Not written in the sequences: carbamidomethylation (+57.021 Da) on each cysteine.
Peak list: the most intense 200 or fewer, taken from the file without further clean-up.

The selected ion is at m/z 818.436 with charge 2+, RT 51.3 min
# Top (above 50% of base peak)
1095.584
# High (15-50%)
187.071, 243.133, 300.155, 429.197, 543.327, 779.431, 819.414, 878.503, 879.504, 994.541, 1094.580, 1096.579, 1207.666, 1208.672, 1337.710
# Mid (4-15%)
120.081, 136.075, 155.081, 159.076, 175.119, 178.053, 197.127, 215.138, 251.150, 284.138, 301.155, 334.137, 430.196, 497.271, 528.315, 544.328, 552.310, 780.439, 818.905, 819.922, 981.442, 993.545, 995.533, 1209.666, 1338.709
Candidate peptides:
* GELEITDVNLTYLR [0.99]
PTMs: none
Chemical formula: C72H118N18O25
Monoisotopic mass: 1634.8516 Da
Intensity explained: 39%
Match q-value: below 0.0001
From protein: Glucose-1-phosphate thymidylyltransferase (RAM_02950, A0A9R0NR76)
Residues: 193-206
Protein's organism: Amycolatopsis mediterranei
Neutral mass: 1634.857 Da
Stretches of unproven order: G1-E2, N9-L10, T11-L13
Peaks accounted for:
y9	1094.580
b2	187.071
b4	429.197
b3	300.155
y7 isotope	879.504
y6	779.431
y7	878.503
y10	1207.666
y8	993.545
y6 isotope	780.439
y4	552.310
a2	159.076
y1	175.119
b3 isotope	301.155
b4 isotope	430.196
imm. Y	136.075
y8^2	497.271

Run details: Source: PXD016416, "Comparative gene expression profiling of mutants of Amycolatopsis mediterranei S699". Derived from Amycolatopsis mediterranei S699. Cells lysed in SDS/DTT buffer with heat-freeze cycles and bead beating, acetone/TCA precipitation, trypsin digestion (in-solution or in-gel), nanoLC C18 reversed-phase with data-dependent MS/MS on an Orbitrap. Peptides were generated by digestion with trypsin. The spectra were recorded on Q Exactive.